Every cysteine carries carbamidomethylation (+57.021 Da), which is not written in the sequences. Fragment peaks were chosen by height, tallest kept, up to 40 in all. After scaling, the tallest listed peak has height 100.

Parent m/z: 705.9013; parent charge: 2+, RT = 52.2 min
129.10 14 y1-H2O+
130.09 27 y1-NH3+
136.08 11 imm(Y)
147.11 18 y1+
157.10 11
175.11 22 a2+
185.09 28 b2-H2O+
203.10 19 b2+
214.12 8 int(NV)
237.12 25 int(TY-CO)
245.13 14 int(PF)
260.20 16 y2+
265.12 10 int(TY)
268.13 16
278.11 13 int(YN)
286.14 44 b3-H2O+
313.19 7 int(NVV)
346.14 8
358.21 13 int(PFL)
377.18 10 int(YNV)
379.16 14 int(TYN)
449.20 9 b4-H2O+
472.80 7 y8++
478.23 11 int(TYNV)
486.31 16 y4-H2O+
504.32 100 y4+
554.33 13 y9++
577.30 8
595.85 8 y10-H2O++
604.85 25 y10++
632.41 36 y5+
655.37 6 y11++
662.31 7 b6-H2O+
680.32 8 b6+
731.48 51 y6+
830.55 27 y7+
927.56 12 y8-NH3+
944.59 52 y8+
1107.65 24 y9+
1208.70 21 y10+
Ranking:
1. TTTYNVVKPFLK | 0.99
Mass error: -2.7 ppm; Cleavages seen: 10 of 11; Protein match: Retinaldehyde-binding protein 1 (RLBP1, P12271); Protein positions: 248-259; Taxon: Homo sapiens; Measured neutral mass: 1409.788 Da; Stretches of unproven order: P9-F10

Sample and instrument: In terms of species, the sample is from Homo sapiens. MS2 fragmentation method: HCD.